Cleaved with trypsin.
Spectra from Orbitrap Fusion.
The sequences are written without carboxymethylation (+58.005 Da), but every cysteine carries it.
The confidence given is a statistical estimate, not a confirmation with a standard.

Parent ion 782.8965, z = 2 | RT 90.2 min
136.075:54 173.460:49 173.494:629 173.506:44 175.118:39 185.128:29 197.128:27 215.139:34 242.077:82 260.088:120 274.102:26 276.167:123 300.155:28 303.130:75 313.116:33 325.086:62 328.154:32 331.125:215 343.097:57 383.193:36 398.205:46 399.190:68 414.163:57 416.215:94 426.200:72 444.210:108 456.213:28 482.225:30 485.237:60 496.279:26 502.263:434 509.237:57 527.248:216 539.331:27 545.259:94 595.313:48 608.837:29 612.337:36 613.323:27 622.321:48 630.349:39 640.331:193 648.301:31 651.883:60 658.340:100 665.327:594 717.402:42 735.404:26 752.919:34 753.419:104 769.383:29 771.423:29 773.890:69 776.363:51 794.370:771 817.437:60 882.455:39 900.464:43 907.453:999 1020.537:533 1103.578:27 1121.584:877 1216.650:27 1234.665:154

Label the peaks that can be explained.
| m/z | ion |
|---|---|
| 175.118 | y(1) +R |
| 276.167 | y(2) +T |
| 502.263 | y(4) +PE |
| 665.327 | y(5) +Y |
| 794.370 | y(6) +E |
| 907.453 | y(7) +L |
| 1020.537 | y(8) +L |
| 1121.584 | y(9) +T |
| 1234.665 | y(10) +L |
| 260.088 | b(3) +GSD |
| 331.125 | b(4) +A |
| 444.210 | b(5) +L |
| 545.259 | b(6) +T |
| 658.340 | b(7) +L |
| 771.423 | b(8) +L |
| 900.464 | b(9) +E |
| 485.237 | y(4)-NH3 |
| 648.301 | y(5)-NH3 |
| 776.363 | y(6)-H2O |
| 1103.578 | y(9)-H2O |
| 1216.650 | y(10)-H2O |
| 608.837 | y(10)-H2O++ |
| 242.077 | b(3)-H2O |
| 313.116 | b(4)-H2O |
| 426.200 | b(5)-H2O |
| 527.248 | b(6)-H2O |
| 640.331 | b(7)-H2O |
| 753.419 | b(8)-H2O |
| 882.455 | b(9)-H2O |
| 303.130 | a(4) |
| 416.215 | a(5) |
| 630.349 | a(7) |
| 773.890 | prec-H2O++ |
| 185.128 | internal-AL |
| 197.128 | internal-LT-H2O |
| 215.139 | internal-LT |
| 274.102 | internal-SDA |
| 300.155 | internal-DAL |
| 136.075 | Y immonium |

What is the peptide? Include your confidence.
GSDALTLLEYPETR
Certainty: 99%

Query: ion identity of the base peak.
m/z 907.453 corresponds to y(7), i.e. the last 7 residues (LEYPETR), charge 1+.

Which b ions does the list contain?
b3, b4, b5, b6, b7, b8 and b9.